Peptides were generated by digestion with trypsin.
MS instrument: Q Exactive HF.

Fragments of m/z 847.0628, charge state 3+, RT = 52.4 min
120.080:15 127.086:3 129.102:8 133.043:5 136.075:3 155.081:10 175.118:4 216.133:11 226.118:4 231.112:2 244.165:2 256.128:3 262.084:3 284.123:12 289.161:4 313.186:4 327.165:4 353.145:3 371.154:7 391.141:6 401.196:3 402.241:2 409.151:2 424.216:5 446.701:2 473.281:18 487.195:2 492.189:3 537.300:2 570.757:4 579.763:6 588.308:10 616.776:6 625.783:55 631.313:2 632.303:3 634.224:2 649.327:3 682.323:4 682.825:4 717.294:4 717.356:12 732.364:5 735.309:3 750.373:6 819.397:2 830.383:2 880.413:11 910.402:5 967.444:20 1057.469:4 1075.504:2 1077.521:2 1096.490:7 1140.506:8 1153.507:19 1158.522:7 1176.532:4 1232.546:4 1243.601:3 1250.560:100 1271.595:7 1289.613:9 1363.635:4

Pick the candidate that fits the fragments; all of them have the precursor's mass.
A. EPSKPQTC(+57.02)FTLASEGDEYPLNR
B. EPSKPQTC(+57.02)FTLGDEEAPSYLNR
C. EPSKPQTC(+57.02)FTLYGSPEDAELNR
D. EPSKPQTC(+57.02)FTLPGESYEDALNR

D, peptide EPSKPQTC(+57.02)FTLPGESYEDALNR. The number of matched b and y ions is 10 for A, 10 for B, 11 for C and 17 for D.

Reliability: 0.99
Fragment ions: 120.080: F immonium; 127.086: int PG-CO; 133.043: C(cam) immonium; 136.075: Y immonium; 155.081: int PG; 175.118: y(1); 216.133: int SK; 226.118: int PQ; 262.084: int TC(+57.02); 284.123: int PGE; 289.161: y(2); 313.186: int PSK; 327.165: int PQT; 371.154: int PGES; 391.141: int TC(+57.02)F-H2O; 402.241: y(3); 409.151: int TC(+57.02)F; 424.216: b(4)-H2O; 473.281: y(4); 487.195: int PQTC(+57.02); 579.763: b(10)-H2O++; 588.308: y(5); 616.776: y(11)-H2O++; 625.783: y(11)++; 649.327: b(6)-H2O; 682.323: y(12)++; 682.825: y(12)++ iso1; 717.356: y(6); 735.309: int PQTC(+57.02)FT; 750.373: b(7)-H2O; 830.383: b(15)++; 880.413: y(7); 910.402: b(8)-H2O; 967.444: y(8); 1057.469: b(9)-H2O; 1096.490: y(9); 1153.507: y(10); 1158.522: b(10)-H2O; 1176.532: b(10); 1232.546: y(11)-H2O; 1250.560: y(11); 1271.595: b(11)-H2O; 1289.613: b(11); 1363.635: y(12)